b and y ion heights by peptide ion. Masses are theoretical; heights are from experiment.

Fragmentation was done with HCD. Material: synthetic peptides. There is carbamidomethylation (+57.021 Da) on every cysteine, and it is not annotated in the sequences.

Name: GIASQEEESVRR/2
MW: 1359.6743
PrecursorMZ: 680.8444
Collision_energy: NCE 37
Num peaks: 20
171.113 999 b(2)
175.119 879 y(1)
242.150 388 b(3)
329.182 131 b(4)
331.220 39 y(2)
388.206 197 y(6)++
430.288 22 y(3)
452.728 35 y(7)++
516.757 99 y(8)++
517.320 216 y(4)
560.273 458 y(9)++
595.792 681 y(10)++
646.363 118 y(5)
652.334 156 y(11)++
775.406 182 y(6)
904.448 150 y(7)
1032.507 76 y(8)
1119.539 163 y(9)
1186.570 228 b(11)
1190.576 168 y(10)

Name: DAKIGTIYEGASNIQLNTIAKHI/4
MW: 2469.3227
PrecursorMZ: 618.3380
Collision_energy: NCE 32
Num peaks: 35
132.102 161 y(1)
187.071 138 b(2)
269.161 542 y(2)
293.663 14 b(6)++
315.166 176 b(3)
341.716 17 y(6)++
397.256 150 y(3)
398.737 21 y(7)++
428.250 207 b(4)
431.737 41 b(8)++
455.279 63 y(8)++
468.293 286 y(4)
485.272 74 b(5)
496.258 58 b(9)++
519.309 148 y(9)++
575.851 179 y(10)++
581.377 106 y(5)
586.320 577 b(6)
591.316 75 y(16)+++
632.872 161 y(11)++
676.388 455 y(12)++
682.425 199 y(6)
699.404 897 b(7)
711.907 146 y(13)++
740.418 999 y(14)++
762.094 23 y(21)+++
796.468 337 y(7)
804.939 382 y(15)++
862.467 153 b(8)
886.471 133 y(16)++
909.552 229 y(8)
991.509 24 b(9)
1037.610 224 y(9)
1150.694 50 y(10)
1264.737 18 y(11)

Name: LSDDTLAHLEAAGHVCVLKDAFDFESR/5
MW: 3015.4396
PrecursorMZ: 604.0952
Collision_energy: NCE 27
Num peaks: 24
175.119 92 y(1)
201.123 999 b(2)
262.151 279 y(2)
269.635 35 y(4)++
316.150 86 b(3)
391.194 94 y(3)
400.682 42 y(6)++
529.261 58 y(13)+++
538.262 301 y(4)
557.762 62 y(9)++
574.947 143 y(14)+++
641.312 117 y(17)+++
647.817 392 b(13)++
653.289 371 y(5)
743.853 266 y(12)++
767.708 346 y(20)+++
791.387 313 y(21)+++
800.357 161 y(6)
829.081 106 y(22)+++
871.394 114 y(7)
890.428 94 y(15)++
895.431 114 b(17)++
901.106 152 y(24)+++
986.421 123 y(8)

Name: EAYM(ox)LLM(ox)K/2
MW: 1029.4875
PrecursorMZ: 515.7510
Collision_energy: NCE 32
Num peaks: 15
147.113 480 y(1)
201.087 265 b(2)
294.148 971 y(2)
334.180 74 y(5)++
364.150 45 b(3)
407.232 707 y(3)
415.711 452 y(6)++
451.230 32 y(7)++
511.186 32 b(4)
520.316 999 y(4)
624.270 17 b(5)
667.352 734 y(5)
737.354 12 b(6)
830.415 322 y(6)
901.452 52 y(7)

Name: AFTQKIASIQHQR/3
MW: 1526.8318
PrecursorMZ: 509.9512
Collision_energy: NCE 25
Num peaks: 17
175.119 59 y(1)
219.113 204 b(2)
220.622 37 y(3)++
303.178 46 y(2)
320.160 57 b(3)
384.709 45 y(6)++
440.236 304 y(3)
476.770 72 y(8)++
540.817 200 y(9)++
568.295 253 y(4)
604.847 206 y(10)++
655.370 999 y(11)++
728.905 59 y(12)++
760.435 47 b(7)
768.411 40 y(6)
839.448 57 y(7)
847.467 99 b(8)

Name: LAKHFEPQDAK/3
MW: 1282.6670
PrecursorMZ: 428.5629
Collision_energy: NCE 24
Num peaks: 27
147.113 84 y(1)
185.128 89 b(2)
218.150 619 y(2)
225.645 17 b(4)++
231.121 12 y(4)++
279.648 181 y(5)++
299.179 39 b(5)++
313.223 14 b(3)
333.177 25 y(3)
344.169 7 y(6)++
363.700 537 b(6)++
412.227 27 b(7)++
417.703 32 y(7)++
450.282 51 b(4)
461.235 25 y(4)
476.256 45 b(8)++
486.233 167 y(8)++
533.769 999 b(9)++
550.280 272 y(9)++
558.288 540 y(5)
569.288 75 b(10)++
585.799 547 y(10)++
597.351 30 b(5)
687.331 38 y(6)
726.393 107 b(6)
834.399 29 y(7)
971.458 10 y(8)

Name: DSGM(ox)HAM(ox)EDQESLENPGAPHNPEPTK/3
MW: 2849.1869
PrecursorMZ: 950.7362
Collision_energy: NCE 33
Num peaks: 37
147.113 187 y(1)
203.066 36 b(2)
248.160 103 y(2)
260.088 37 b(3)
345.213 740 y(3)
407.123 45 b(4)
411.709 80 y(7)++
446.152 25 b(8)++
460.235 340 y(8)++
495.754 44 y(9)++
503.666 89 b(9)++
524.265 34 y(10)++
544.182 114 b(5)
567.695 174 b(10)++
571.309 597 y(5)
572.791 694 y(11)++
615.219 173 b(6)
629.812 79 y(12)++
632.216 146 b(11)++
675.732 185 b(12)++
685.352 305 y(6)
762.255 120 b(7)
822.410 126 y(7)
891.297 147 b(8)
919.463 999 y(8)
990.500 107 y(9)
1006.324 224 b(9)
1047.522 263 y(10)
1134.383 141 b(10)
1144.575 928 y(11)
1258.617 200 y(12)
1263.425 121 b(11)
1350.457 125 b(12)
1387.660 122 y(13)
1463.541 35 b(13)
1592.584 49 b(14)
1706.627 42 b(15)